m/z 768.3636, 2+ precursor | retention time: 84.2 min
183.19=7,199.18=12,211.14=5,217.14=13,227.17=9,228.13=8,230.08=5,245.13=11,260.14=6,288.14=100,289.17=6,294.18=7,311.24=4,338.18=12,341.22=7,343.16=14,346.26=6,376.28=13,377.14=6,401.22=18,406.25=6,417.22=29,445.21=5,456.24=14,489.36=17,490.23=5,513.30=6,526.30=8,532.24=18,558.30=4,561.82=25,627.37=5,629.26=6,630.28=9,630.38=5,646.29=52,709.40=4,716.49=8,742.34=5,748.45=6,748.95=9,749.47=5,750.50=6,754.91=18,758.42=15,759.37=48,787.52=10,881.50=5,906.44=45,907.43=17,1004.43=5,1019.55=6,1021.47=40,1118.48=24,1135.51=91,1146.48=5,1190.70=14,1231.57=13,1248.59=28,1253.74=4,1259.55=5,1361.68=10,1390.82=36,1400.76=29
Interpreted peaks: 199.18 [int LL-CO]; 227.17 [int LL]; 228.13 [int LN]; 230.08 [int ND]; 260.14 [a2]; 288.14 [b2]; 341.22 [int LLN]; 343.16 [int LND]; 377.14 [int NDF]; 401.22 [b3]; 417.22 [y3]; 445.21 [y7-NH3++]; 456.24 [int LLND]; 490.23 [int LNDF]; 532.24 [y4]; 629.26 [y5-NH3]; 630.28 [b5]; 646.29 [y5]; 742.34 [y6-NH3]; 759.37 [y6]; 906.44 [y7]; 1021.47 [y8]; 1118.48 [y9-NH3]; 1135.51 [y9]; 1231.57 [y10-NH3]; 1248.59 [y10]; 1361.68 [y11]
Top hit: [+43.0058]-MLLNDFLNDQNR (prob. 0.99)
Calculated mass: 1534.7198 Da; Cleavages seen: 9 of 11; Protein match: Hydroxymethylglutaryl-CoA synthase, cytoplasmic (HMGCS1, Q01581); Protein positions: 278-289; Measured neutral mass: 1534.713 Da; Residues whose order the peaks leave open: Q10-R12

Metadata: This one is from Homo sapiens. The sample was digested using trypsin. Fragmentation mode: HCD.